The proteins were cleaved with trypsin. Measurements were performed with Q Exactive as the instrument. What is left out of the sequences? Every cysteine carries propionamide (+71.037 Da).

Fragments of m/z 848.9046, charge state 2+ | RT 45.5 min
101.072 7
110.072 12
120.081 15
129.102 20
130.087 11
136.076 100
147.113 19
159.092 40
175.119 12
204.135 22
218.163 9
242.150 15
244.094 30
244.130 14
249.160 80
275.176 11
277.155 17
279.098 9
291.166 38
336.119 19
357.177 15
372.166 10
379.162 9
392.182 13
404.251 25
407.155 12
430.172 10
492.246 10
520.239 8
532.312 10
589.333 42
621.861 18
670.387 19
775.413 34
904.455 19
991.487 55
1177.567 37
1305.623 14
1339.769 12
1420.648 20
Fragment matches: 147.113 -> y1 +K | 204.135 -> y2 +G | 291.166 -> y3 +S | 404.251 -> y4 +L | 532.312 -> y5 +Q | 589.333 -> y6 +G | 775.413 -> y7 +W | 904.455 -> y8 +E | 991.487 -> y9 +S | 1177.567 -> y10 +W | 1305.623 -> y12 +GA | 1420.648 -> y13 +D | 277.155 -> b2 +LY | 392.182 -> b3 +D | 520.239 -> b5 +GA | 129.102 -> y1-H2O | 130.087 -> y1-NH3 | 249.160 -> a2 | 492.246 -> a5 | 242.150 -> int(QL) | 244.094 -> int(DGA) | 279.098 -> int(YD) | 336.119 -> int(YDG) | 372.166 -> int(WGQ) | 407.155 -> int(YDGA) | 430.172 -> int(DGAW) | 101.072 -> immonium Q | 136.076 -> immonium Y | 159.092 -> immonium W
Best candidate: LYDGAWSEWGQLSGK
Certainty: 99%
Other possibilities: none in contention
Elemental formula: C78H109N19O24
Calculated mass: 1695.7893 Da
Share of listed intensity explained: 84%
Cleavages seen: 12 of 14
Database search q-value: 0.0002
Neutral mass: 1695.795 Da
Order not shown by the fragments: L1-Y2, G4-A5